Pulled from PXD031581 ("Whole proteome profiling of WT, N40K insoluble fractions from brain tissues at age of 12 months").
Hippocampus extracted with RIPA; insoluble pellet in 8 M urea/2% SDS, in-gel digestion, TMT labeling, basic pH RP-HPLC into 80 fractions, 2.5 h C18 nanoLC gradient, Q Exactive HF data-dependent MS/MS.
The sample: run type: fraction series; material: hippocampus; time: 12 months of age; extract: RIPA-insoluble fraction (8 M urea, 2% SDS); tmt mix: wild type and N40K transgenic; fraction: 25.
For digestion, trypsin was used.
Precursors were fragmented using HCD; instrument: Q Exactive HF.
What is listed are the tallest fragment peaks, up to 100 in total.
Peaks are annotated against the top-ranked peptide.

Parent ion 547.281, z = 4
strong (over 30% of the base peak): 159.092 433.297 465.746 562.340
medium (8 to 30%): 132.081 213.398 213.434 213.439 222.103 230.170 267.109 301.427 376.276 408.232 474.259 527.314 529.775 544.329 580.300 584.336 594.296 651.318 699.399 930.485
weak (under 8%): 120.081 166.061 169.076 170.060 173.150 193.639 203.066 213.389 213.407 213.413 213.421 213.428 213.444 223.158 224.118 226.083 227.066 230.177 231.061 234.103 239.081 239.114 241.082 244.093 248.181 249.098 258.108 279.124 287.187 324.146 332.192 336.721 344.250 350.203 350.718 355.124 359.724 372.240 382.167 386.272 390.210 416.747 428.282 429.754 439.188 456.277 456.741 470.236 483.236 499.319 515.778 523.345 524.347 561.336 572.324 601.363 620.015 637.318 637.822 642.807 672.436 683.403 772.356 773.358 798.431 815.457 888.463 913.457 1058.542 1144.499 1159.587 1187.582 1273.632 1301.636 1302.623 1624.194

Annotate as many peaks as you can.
{"376.276": "y1", "433.297": "y2", "562.340": "y3", "699.399": "y4", "350.203": "y4++", "386.272": "b1", "193.639": "b1++", "601.363": "b4", "350.718": "b5++", "815.457": "b6", "408.232": "b6++", "930.485": "b7", "465.746": "b7++", "1058.542": "b8", "529.775": "b8++", "1187.582": "b9", "594.296": "b9++", "1301.636": "b10", "651.318": "b10++", "544.329": "y3-H2O", "456.277": "b2-NH3", "527.314": "b3-NH3", "584.336": "b4-NH3", "683.403": "b5-NH3", "798.431": "b6-NH3", "913.457": "b7-NH3", "456.741": "b7-H2O++", "642.807": "b10-NH3++", "1159.587": "a9", "1273.632": "a10", "203.066": "DD-CO internal", "231.061": "DD internal", "239.114": "HE-CO internal", "244.093": "DQ internal", "249.098": "HE-H2O internal", "258.108": "QE internal", "267.109": "HE internal", "324.146": "WH internal", "159.092": "imm W", "230.170": "whole tag"}

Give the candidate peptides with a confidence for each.
1) [TMT6plex]-RSAGVDDQENWHEGK[TMT6plex]: 99%

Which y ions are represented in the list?
y1, y2, y3 and y4.